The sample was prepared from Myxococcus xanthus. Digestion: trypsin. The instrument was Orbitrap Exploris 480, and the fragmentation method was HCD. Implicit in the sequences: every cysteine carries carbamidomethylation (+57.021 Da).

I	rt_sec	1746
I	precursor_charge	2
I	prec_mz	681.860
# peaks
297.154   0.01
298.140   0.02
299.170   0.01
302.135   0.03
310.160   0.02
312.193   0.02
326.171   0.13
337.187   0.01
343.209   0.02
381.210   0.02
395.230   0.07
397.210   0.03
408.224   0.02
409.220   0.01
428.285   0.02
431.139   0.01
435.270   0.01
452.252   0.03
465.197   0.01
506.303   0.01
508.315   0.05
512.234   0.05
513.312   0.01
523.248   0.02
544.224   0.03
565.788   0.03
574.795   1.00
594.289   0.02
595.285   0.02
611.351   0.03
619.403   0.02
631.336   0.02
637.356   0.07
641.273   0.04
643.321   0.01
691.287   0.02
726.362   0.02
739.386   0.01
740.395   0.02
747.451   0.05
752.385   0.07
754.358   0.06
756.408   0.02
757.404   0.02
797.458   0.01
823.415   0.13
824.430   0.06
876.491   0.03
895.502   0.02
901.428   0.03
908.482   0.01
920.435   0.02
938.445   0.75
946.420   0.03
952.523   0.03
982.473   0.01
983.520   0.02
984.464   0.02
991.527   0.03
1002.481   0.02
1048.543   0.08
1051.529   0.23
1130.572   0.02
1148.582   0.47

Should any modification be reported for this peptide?
The answer is no.

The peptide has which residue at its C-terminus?
That is lysine (K).

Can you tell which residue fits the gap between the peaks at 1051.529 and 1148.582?
That is a gap of 97.053, so it matches proline (P) (residue mass 97.053).

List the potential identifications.
#1 TLPIDADELFTK: confident, 99%

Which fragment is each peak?
y10++ = 574.795, y8 = 938.445, y10 = 1148.582, y9 = 1051.529, int PID = 326.171, y7 = 823.415, y3 = 395.230, y6 = 752.385, y5 = 637.356, int PIDAD = 512.234, y4 = 508.315, int PIDADE = 641.273, int PIDA = 397.210, y10-H2O++ = 565.788, b7 = 726.362, y8-H2O = 920.435, y10-H2O = 1130.572, y11++ = 631.336, b3 = 312.193, int DADE = 431.139

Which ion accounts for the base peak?
The ion observed at m/z 574.795 is y10++. It represents the last 10 residues (PIDADELFTK), charge 2+.

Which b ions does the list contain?
b3 and b7.

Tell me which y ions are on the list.
y3, y4, y5, y6, y7, y8, y9, y10 and y11.

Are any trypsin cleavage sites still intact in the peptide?
Missed sites: 0.